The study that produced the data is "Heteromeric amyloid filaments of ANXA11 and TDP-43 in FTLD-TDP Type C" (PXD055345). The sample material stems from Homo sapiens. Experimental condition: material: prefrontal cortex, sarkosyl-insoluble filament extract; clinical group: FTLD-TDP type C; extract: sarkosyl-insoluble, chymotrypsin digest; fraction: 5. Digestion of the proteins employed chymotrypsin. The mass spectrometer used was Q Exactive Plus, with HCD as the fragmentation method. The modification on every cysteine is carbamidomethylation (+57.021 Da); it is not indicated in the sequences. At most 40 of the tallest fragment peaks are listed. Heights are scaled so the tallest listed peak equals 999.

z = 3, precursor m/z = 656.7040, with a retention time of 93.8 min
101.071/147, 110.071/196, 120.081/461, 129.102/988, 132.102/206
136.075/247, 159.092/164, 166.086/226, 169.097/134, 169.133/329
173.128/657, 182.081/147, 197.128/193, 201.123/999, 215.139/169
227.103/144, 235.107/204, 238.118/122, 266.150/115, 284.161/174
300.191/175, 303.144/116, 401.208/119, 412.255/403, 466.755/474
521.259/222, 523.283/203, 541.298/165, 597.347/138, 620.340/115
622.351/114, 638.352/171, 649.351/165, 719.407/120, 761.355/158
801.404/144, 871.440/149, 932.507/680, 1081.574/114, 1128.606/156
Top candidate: TVVPASIATPVPSVKPEYL
Assignment confidence: very likely
PTMs: none
Elemental formula: C92H150N20O27
Calculated mass: 1967.0979 Da
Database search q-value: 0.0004
Protein match: Prostaglandin reductase 3 (PTGR3, Q8N4Q0)
Protein positions: 133-151
Protein's organism: Homo sapiens
Fragment annotation:
101.071/147 "unknown", 110.071/196 "unknown", 120.081/461 "unknown", 129.102/988 "unknown", 132.102/206 "y1+"
136.075/247 "imm. Y", 159.092/164 "unknown", 166.086/226 "unknown", 169.097/134 "unknown", 169.133/329 "unknown"
173.128/657 "a2+", 182.081/147 "unknown", 197.128/193 "unknown", 201.123/999 "b2+", 215.139/169 "unknown"
227.103/144 "unknown", 235.107/204 "unknown", 238.118/122 "unknown", 266.150/115 "internal VPS-H2O", 284.161/174 "internal VPS"
300.191/175 "b3+", 303.144/116 "unknown", 401.208/119 "unknown", 412.255/403 "internal PSVK", 466.755/474 "y8++"
521.259/222 "y4+", 523.283/203 "unknown", 541.298/165 "internal PASIAT", 597.347/138 "unknown", 620.340/115 "unknown"
622.351/114 "unknown", 638.352/171 "internal PSVKPE", 649.351/165 "y5+", 719.407/120 "unknown", 761.355/158 "unknown"
801.404/144 "unknown", 871.440/149 "unknown", 932.507/680 "y8+", 1081.574/114 "unknown", 1128.606/156 "unknown"